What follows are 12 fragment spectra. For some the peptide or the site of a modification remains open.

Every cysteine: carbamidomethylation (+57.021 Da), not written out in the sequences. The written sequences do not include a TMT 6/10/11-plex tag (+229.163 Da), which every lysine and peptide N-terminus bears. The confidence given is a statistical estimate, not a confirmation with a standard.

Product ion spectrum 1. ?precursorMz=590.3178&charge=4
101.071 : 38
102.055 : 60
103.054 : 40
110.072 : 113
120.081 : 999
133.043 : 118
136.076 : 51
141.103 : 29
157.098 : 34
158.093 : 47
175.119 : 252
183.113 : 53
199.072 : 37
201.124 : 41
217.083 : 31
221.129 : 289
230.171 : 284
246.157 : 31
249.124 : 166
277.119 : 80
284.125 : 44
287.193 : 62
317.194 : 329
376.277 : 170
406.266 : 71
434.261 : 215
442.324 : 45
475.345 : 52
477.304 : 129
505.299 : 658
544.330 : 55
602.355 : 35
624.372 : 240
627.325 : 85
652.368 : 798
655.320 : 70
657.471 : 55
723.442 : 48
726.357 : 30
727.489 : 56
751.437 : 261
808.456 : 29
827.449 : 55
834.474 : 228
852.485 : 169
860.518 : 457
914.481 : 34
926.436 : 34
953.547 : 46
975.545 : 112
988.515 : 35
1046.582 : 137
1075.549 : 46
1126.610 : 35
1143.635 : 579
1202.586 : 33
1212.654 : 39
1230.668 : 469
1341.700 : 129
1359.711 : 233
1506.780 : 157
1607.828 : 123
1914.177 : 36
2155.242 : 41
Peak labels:
175.119,y1
246.157,y2
317.194,y3
860.518,y6
975.545,y7
1046.582,y8
1143.635,y9
1230.668,y10
1359.711,y11
1506.780,y12
1607.828,y13
287.193,b1
434.261,b2
505.299,b3
652.368,b4
751.437,b5
852.485,b6
158.093,y1-NH3
1126.610,y9-NH3
1212.654,y10-H2O
1341.700,y11-H2O
834.474,b6-H2O
406.266,a2
477.304,a3
624.372,a4
723.442,a5
183.113,VT-H2O internal
199.072,ES-H2O internal
201.124,VT internal
217.083,ES internal
221.129,TF-CO internal
249.124,TF internal
277.119,FE internal
284.125,PAD internal
544.330,DAK internal
827.449,PADAKD internal
102.055,imm E
120.081,imm F
230.171,cleaved tag
Plausible peptides: {"GFAFVTFESPADAKDAAR": 0.99}
Explained intensity: 86%
Order taken from the database: A13-D15

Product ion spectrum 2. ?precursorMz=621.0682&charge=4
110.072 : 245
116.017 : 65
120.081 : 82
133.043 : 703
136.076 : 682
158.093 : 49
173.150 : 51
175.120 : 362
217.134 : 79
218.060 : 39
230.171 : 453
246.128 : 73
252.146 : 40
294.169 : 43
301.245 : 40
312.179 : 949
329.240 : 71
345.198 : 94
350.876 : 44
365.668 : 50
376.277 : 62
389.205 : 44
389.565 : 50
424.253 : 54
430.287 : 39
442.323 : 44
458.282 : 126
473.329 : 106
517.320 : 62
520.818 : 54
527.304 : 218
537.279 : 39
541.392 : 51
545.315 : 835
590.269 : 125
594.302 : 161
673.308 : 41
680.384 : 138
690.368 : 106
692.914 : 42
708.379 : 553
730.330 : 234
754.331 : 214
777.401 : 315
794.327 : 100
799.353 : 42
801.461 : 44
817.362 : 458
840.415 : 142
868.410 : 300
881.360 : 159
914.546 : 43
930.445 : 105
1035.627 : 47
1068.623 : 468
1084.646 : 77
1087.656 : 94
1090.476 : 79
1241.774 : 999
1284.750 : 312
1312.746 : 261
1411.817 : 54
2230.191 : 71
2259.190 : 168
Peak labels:
175.120,y1
537.279,y5
594.302,y6
754.331,y7
424.253,b2
1068.623,b6
1312.746,b8
1411.817,b9
158.093,y1-NH3
1284.750,a8
110.072,imm H
120.081,imm F
133.043,imm C(cam)
230.171,cleaved tag
Plausible peptides: {"GHTGEKPFVCGVCGAGFSR": 0.90}
Explained intensity: 29%
Protein match: Zinc finger protein 316 (ZNF316, A6NFI3)
Order taken from the database: G1-H2, T3-K6, P7-F8, C10-V12, A15-S18

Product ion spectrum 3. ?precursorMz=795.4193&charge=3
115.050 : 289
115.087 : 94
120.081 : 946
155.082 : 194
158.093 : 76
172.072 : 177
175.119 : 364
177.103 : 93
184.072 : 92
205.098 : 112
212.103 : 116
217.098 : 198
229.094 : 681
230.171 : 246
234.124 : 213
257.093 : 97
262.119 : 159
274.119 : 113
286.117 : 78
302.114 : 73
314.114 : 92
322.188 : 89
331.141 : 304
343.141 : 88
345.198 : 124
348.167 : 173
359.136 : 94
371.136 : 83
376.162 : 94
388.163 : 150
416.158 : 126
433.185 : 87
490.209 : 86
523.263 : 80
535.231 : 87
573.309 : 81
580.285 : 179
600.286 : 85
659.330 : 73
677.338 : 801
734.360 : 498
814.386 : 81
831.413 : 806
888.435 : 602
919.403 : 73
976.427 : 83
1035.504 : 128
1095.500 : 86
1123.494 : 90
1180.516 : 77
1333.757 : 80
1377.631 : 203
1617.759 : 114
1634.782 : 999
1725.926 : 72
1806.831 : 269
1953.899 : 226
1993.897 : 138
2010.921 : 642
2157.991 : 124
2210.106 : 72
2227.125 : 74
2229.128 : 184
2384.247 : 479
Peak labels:
175.119,y1
659.330,y5
888.435,y7
345.198,b1
573.309,b3
1333.757,b7
1725.926,b10
158.093,y1-NH3
2384.247,prec
120.081,imm F
230.171,cleaved tag
Plausible peptides: {"DVEQQFKYTQPNICR": 0.90}
Explained intensity: 23%
Protein match: DNA replication licensing factor MCM6 (MCM6, Q14566)
Order taken from the database: V2-E3, Q4-K7, T9-Q10, P11-C14

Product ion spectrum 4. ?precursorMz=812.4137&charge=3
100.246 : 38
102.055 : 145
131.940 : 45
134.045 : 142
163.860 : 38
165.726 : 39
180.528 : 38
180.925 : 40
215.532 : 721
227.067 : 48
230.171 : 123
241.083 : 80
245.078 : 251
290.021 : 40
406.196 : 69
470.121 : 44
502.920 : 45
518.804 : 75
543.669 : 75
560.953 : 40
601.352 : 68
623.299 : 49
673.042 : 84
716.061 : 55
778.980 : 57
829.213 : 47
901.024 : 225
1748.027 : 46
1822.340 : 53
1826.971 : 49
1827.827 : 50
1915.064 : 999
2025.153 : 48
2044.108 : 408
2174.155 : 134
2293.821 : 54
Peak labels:
134.045,y1
778.980,b10++
1915.064,b14
2044.108,b15
245.078,y2-H2O
102.055,imm E
230.171,cleaved tag
Plausible peptides: {"NAKKGQGGAGAGDDEEED": 0.60}

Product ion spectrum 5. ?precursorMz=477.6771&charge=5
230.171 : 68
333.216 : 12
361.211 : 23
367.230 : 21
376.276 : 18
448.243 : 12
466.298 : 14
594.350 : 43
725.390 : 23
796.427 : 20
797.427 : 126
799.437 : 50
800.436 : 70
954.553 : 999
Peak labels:
367.230,b1
466.298,b2
230.171,cleaved tag
Plausible peptides: {"HVVPAQVHVNGDAALKDR": 0.60}

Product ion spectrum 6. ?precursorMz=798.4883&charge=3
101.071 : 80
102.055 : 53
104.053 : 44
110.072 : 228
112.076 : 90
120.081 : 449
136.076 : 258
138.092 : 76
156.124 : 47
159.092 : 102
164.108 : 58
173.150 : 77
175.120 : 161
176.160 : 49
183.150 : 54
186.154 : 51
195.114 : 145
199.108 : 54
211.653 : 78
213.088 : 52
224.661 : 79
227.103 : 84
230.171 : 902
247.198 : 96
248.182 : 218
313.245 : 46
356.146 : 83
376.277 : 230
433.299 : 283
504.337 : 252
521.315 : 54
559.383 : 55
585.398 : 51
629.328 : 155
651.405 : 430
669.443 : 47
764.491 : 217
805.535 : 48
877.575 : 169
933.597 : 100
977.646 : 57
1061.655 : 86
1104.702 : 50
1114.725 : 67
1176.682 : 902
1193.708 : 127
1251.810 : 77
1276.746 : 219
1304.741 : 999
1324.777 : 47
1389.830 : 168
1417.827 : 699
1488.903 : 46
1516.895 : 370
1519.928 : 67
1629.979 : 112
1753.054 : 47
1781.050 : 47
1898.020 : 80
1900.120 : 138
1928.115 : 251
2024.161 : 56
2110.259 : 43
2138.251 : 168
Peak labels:
376.277,y1
433.299,y2
504.337,y3
651.405,y4
764.491,y5
877.575,y6
805.535,b3
933.597,b4
1061.655,b5
1176.682,b6
1304.741,b7
1417.827,b8
1516.895,b9
1629.979,b10
1276.746,a7
1389.830,a8
1488.903,a9
101.071,imm Q
120.081,imm F
230.171,cleaved tag
Plausible peptides: {"FKAQQDQLVLIFAGK": 0.99}
Explained intensity: 63%
Protein match: Ubiquilin-4 (UBQLN4, Q9NRR5)
Order taken from the database: F1-A3

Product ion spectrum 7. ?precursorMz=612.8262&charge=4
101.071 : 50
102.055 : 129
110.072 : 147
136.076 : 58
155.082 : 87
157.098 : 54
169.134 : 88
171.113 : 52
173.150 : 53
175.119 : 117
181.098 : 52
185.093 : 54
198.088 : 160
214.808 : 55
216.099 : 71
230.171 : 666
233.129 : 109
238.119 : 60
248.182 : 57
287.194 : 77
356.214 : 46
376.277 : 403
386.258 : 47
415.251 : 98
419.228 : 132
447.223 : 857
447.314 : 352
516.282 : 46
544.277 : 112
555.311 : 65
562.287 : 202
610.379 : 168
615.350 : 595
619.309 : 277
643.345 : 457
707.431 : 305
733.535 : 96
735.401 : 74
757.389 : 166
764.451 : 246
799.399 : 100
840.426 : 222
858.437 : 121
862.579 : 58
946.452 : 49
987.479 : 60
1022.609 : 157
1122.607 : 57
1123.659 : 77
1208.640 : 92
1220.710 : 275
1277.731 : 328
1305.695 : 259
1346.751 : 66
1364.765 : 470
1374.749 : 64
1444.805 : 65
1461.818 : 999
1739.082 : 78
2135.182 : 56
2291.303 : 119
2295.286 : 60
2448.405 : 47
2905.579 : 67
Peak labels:
376.277,y1
733.535,y2
862.579,y3
1022.609,y4
1123.659,y5
1220.710,y6
1277.731,y7
1364.765,y8
1461.818,y9
287.194,b1
447.223,b2
544.277,b3
643.345,b4
757.389,b5
858.437,b6
987.479,b7
1346.751,y8-H2O
840.426,b6-H2O
419.228,a2
516.282,a3
615.350,a4
155.082,GP internal
157.098,PS-CO internal
185.093,PS internal
198.088,NT-H2O internal
216.099,NT internal
102.055,imm E
230.171,cleaved tag
Plausible peptides: {"GCPVNTEPSGPTCEKK": 0.99}
Explained intensity: 64%
Protein match: Holocytochrome c-type synthase (HCCS, P53701)
Order taken from the database: none

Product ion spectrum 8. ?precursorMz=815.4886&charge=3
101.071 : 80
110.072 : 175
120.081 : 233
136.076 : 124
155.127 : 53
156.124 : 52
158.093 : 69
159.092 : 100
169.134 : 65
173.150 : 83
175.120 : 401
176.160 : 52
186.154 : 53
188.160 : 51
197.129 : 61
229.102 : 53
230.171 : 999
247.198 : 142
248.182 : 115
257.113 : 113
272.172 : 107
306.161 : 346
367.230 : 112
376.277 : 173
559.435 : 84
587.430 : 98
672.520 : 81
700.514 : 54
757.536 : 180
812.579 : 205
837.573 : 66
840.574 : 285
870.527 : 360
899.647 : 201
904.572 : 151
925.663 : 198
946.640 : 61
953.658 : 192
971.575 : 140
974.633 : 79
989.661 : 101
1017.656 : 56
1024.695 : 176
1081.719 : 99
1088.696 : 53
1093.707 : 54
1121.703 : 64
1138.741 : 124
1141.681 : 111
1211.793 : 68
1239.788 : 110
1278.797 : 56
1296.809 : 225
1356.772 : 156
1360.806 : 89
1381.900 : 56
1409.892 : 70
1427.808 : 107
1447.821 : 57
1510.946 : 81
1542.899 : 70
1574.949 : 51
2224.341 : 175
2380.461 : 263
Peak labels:
175.120,y1
870.527,y7
971.575,y8
1141.681,y10
1356.772,y13
1427.808,y14
587.430,b1
700.514,b2
757.536,b3
904.572,b4
1017.656,b5
1088.696,b6
1360.806,b10
1574.949,b12
158.093,y1-NH3
840.574,b4-CH4SO
953.658,b5-CH4SO
1024.695,b6-CH4SO
1081.719,b7-CH4SO
1138.741,b8-CH4SO
1239.788,b9-CH4SO
1296.809,b10-CH4SO
1409.892,b11-CH4SO
1510.946,b12-CH4SO
559.435,a1
672.520,a2
989.661,a5
101.071,imm Q
230.171,cleaved tag
Plausible peptides: {"KLGM(+15.99)IAGGTGITPMLQLIR": 0.99}
Explained intensity: 55%
Protein match: NADH-cytochrome b5 reductase 1 (CYB5R1, Q9UHQ9)
Order taken from the database: G7-T9, P13-I18

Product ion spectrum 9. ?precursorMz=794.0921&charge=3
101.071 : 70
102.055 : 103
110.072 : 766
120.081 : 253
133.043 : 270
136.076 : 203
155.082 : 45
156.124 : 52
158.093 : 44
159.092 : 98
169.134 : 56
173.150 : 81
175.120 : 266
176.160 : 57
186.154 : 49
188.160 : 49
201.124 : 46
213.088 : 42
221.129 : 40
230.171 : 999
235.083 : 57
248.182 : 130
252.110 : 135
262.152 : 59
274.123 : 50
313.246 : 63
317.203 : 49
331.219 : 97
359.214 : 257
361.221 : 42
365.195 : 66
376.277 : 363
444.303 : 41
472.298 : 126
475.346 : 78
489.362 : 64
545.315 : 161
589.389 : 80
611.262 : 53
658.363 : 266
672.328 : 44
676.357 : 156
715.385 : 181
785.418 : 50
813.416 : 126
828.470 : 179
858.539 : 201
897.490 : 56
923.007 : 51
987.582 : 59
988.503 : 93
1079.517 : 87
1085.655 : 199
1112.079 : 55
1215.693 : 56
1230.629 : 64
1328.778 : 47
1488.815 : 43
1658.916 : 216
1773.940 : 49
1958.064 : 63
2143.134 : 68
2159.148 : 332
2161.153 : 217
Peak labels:
175.120,y1
262.152,y2
361.221,y3
359.214,b1
472.298,b2
658.363,b4
715.385,b5
828.470,b6
988.503,b7
1230.629,b9
158.093,y1-NH3
858.539,y6-CH4SO
987.582,y7-CH4SO
1215.693,y9-CH4SO
1328.778,y10-CH4SO
1488.815,y11-CH4SO
1658.916,y13-CH4SO
1773.940,y14-CH4SO
1958.064,y16-CH4SO
331.219,a1
444.303,a2
102.055,imm E
133.043,imm C(cam)
230.171,cleaved tag
Plausible peptides: {"EIADGLCLEVEGKM(+15.99)VSR": 0.99}
Explained intensity: 45%
Protein match: Translationally-controlled tumor protein (TPT1, P13693)
Order taken from the database: A3-D4, L8-E9, V10-M14

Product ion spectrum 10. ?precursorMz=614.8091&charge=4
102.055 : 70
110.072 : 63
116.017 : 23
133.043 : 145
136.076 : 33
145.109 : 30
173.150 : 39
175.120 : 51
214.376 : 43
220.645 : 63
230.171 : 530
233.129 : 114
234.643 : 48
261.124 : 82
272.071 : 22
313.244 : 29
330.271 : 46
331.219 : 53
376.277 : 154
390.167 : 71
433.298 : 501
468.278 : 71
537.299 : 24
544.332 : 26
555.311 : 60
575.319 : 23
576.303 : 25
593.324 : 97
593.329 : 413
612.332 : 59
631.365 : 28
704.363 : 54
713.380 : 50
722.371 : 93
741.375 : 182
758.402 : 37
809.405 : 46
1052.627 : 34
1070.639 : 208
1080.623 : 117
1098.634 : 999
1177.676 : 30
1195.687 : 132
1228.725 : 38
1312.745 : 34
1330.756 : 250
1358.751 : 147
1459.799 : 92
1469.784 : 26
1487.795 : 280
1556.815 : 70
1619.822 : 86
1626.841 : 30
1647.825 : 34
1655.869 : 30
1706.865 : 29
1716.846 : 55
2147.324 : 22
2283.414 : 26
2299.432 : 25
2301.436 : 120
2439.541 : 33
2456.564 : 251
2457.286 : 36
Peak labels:
376.277,y1
433.298,y2
593.329,y3
722.371,y4
809.405,y5
331.219,b1
468.278,b2
234.643,b2++
555.311,b3
612.332,b4
741.375,b5
1098.634,b6
1195.687,b7
1358.751,b8
1487.795,b9
1647.825,b10
575.319,y3-H2O
576.303,y3-NH3
704.363,y4-H2O
537.299,b3-H2O
1080.623,b6-H2O
1177.676,b7-H2O
1469.784,b9-H2O
1716.846,b11-H2O
713.380,a5
1070.639,a6
1330.756,a8
1459.799,a9
1619.822,a10
233.129,PY-CO internal
261.124,PY internal
390.167,PYE internal
544.332,GEK internal
631.365,SGEK internal
102.055,imm E
110.072,imm H
133.043,imm C(cam)
136.076,imm Y
230.171,cleaved tag
Plausible peptides: {"THSGEKPYECSECGK": 0.99}
Explained intensity: 81%
Protein match: RB-associated KRAB zinc finger protein (RBAK, Q9NYW8)
Order taken from the database: none

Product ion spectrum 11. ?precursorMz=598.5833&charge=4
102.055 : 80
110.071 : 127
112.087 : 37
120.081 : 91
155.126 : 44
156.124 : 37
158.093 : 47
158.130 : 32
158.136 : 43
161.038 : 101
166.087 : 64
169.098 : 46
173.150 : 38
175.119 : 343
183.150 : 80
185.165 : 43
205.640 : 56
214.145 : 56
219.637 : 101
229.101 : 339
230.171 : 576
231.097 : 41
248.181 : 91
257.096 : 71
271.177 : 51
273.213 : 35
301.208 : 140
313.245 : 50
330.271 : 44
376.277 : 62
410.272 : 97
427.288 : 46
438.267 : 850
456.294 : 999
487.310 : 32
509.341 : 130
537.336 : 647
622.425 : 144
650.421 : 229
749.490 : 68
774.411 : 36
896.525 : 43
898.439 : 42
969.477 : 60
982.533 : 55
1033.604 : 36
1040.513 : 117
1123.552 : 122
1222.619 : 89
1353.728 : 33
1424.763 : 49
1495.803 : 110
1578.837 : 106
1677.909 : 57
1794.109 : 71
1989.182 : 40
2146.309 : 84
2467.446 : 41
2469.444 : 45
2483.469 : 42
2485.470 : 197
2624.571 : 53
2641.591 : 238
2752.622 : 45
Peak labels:
175.119,y1
456.294,y4
982.533,y9
1353.728,y12
1424.763,y13
1495.803,y14
301.208,b1
438.267,b2
219.637,b2++
537.336,b3
650.421,b4
749.490,b5
896.525,b6
158.093,y1-NH3
271.177,y2-NH3
1578.837,y15-CH4SO
1677.909,y16-CH4SO
273.213,a1
410.272,a2
509.341,a3
622.425,a4
169.098,PA internal
110.071,imm H
112.087,imm R-NH3
230.171,cleaved tag
Plausible peptides: {"AHVIVM(+15.99)AATNRPNSIDPALR": 0.99}
Explained intensity: 64%
Protein match: Transitional endoplasmic reticulum ATPase (VCP, P55072)
Order taken from the database: T9-R11, P12-D16, P17-L19

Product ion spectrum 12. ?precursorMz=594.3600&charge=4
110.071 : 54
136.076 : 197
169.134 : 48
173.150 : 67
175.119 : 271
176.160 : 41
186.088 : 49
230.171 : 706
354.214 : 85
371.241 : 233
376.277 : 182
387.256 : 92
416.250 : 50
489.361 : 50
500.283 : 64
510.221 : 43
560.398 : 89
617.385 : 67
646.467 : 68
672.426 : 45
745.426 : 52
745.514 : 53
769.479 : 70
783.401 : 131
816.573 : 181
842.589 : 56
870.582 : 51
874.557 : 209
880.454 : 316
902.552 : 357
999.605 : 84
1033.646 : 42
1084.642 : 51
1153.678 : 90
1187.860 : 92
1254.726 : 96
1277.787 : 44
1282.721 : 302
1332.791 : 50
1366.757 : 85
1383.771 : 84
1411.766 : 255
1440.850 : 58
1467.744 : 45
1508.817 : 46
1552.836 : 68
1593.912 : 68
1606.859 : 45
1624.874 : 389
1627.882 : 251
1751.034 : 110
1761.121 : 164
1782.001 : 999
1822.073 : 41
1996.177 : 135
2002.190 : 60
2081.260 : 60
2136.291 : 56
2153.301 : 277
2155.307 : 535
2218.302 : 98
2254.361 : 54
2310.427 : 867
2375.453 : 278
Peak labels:
376.277,y1
489.361,y2
560.398,y3
1277.787,y8
1440.850,y9
870.582,b4-CH4SO
1033.646,b5-CH4SO
1751.034,b10-CH4SO
1822.073,b11-CH4SO
646.467,a2
136.076,imm Y
230.171,cleaved tag
Plausible peptides: {"SKM(+15.99)IYASSKDAIK": 0.90}
Explained intensity: 16%
Order taken from the database: S1-I4, A6-D10

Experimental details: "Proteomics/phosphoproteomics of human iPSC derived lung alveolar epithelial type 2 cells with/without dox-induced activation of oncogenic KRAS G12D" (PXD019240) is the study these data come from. Taxonomy: Homo sapiens. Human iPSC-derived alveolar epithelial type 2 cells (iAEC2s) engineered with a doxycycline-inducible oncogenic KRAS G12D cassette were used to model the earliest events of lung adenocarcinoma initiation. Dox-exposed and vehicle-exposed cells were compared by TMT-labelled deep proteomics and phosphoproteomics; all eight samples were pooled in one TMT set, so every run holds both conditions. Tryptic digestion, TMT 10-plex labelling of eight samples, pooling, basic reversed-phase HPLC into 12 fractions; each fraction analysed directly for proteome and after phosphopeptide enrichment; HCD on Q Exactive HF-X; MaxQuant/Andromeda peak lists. Protease used: trypsin. Source instrument: Q Exactive HF-X. These are deconvoluted peaks, so an ion of higher charge, the precursor included, can appear at its 1+ m/z.